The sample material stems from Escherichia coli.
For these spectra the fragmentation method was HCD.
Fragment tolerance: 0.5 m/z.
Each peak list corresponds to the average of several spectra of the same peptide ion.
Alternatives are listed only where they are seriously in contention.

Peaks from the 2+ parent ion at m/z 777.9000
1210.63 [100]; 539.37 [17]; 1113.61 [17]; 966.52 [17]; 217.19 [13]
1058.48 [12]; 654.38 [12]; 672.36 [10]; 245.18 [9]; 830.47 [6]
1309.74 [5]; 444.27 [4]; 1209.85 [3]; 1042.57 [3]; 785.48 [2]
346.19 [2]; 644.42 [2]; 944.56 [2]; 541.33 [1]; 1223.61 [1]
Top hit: MNVPFQLADSAL[Label:13C(6)]DK
Est. probability: 0.99
Not ruled out: -
Intensity explained: 77%
Bonds covered: 7 of 13
Species: Escherichia coli
Peaks accounted for: 245.18 = y2-NH3, 539.37 = y5, 654.38 = y6, 830.47 = b7, 966.52 = y9, 1113.61 = y10, 1210.63 = y11, 1309.74 = y12